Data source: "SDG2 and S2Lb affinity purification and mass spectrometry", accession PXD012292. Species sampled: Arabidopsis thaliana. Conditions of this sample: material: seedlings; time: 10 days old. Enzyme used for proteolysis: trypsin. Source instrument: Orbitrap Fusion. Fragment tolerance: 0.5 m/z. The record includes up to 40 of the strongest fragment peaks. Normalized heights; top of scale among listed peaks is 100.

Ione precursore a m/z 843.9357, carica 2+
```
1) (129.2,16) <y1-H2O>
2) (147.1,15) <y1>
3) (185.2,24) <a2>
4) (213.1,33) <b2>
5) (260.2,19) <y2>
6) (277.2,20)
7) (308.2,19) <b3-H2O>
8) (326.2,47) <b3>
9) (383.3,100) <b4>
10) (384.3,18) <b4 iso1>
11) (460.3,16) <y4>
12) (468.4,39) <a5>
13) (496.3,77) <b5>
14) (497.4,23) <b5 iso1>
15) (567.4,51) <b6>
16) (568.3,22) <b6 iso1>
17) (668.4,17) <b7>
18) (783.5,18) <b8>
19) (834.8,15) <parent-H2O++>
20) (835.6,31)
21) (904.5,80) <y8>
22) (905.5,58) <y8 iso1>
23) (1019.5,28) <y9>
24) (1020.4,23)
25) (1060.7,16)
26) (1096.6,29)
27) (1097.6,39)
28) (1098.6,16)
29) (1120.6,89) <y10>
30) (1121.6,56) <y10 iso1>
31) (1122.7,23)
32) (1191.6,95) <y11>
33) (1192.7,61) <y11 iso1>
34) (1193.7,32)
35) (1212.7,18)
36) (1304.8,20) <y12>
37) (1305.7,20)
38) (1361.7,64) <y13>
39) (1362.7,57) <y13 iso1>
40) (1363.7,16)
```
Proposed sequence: DPLGLATDPEAFAELK
Chance of being right: 0.99
Other candidates: nothing close
Modifications: none; Calculated monoisotopic mass: 1685.8512 Da; Backbone bonds with an ion: 10 of 15; Cleavage: one end was not made by the enzyme